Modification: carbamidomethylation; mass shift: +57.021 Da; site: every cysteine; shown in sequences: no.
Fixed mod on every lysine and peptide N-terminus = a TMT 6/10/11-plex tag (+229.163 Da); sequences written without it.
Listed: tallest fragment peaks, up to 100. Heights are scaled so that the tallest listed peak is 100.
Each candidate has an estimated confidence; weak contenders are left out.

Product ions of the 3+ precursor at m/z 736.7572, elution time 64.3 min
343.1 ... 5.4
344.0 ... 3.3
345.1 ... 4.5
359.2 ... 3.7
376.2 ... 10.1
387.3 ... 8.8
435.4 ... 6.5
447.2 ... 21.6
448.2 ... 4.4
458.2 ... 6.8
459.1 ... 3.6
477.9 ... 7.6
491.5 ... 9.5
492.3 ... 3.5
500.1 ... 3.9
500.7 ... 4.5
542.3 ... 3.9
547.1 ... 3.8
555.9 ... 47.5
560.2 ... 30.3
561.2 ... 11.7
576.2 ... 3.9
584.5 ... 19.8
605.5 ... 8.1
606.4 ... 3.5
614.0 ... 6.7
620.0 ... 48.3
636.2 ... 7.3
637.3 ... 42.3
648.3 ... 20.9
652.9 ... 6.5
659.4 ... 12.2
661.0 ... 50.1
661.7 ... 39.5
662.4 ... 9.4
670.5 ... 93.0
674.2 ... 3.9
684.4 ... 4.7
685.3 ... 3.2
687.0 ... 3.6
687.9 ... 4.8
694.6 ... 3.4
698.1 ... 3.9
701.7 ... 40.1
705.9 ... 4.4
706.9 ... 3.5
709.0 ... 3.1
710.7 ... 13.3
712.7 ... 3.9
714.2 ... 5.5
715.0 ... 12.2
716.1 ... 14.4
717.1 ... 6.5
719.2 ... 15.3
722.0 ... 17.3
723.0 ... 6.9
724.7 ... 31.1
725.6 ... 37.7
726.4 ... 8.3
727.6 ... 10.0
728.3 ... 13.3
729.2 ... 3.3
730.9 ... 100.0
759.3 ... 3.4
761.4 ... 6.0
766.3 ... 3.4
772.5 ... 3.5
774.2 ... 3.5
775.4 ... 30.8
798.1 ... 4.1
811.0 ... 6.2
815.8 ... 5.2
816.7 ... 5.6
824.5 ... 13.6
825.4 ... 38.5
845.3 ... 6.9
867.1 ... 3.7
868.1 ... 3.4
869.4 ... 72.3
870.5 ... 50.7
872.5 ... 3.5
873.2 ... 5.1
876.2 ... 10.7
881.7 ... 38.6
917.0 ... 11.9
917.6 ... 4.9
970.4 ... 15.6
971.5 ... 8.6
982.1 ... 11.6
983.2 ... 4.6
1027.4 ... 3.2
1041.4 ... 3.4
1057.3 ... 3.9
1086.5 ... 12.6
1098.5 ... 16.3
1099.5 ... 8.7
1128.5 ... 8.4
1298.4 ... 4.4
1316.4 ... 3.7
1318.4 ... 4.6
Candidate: IDICNHQGATPLVLAK
Confidence: confident
Other contenders: none
Elemental formula: C92[13C]8H168N24[15N]2O27S
Error: -0.2 ppm
Backbone bonds with an ion: 13 of 15
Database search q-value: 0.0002
Taxon: Mus musculus
Measured neutral mass: 2207.250 Da
Fragment annotation:
| m/z | ion |
|---|---|
| 670.5 | b10^2+ |
| 869.4 | y6 |
| 870.5 | y6 iso1 |
| 620.0 | b9^2+ |
| 555.9 | b7^2+ |
| 881.7 | b14^2+ |
| 825.4 | b13^2+ |
| 775.4 | b12^2+ |
| 560.2 | y3 |
| 447.2 | y2 |
| 584.5 | b8^2+ or y14^3+ |
| 1098.5 | y9 |
| 970.4 | y7 |
| 719.2 | b11^2+ |
| 659.4 | y4 |
| 917.0 | b15^2+ |
| 561.2 | y3 iso1 |
| 982.1 | b6 |
| 876.2 | y14^2+ |
| 376.2 | y1 |
| 491.5 | b6^2+ |
| 1099.5 | y9 iso1 |
| 971.5 | y7 iso1 |
| 845.3 | b5 |
| 458.2 | b2 |
| 343.1 | b1 |
| 983.2 | b6 iso1 |
| 448.2 | y2 iso1 |
| 772.5 | y5 |
| 1041.4 | y8 |

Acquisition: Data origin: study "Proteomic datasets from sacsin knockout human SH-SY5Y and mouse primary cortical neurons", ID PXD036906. The material is from Mus musculus. The peptides result from digestion with trypsin. Note that fragmentation was by CID. The fragment scans are low resolution (about ±0.5 m/z).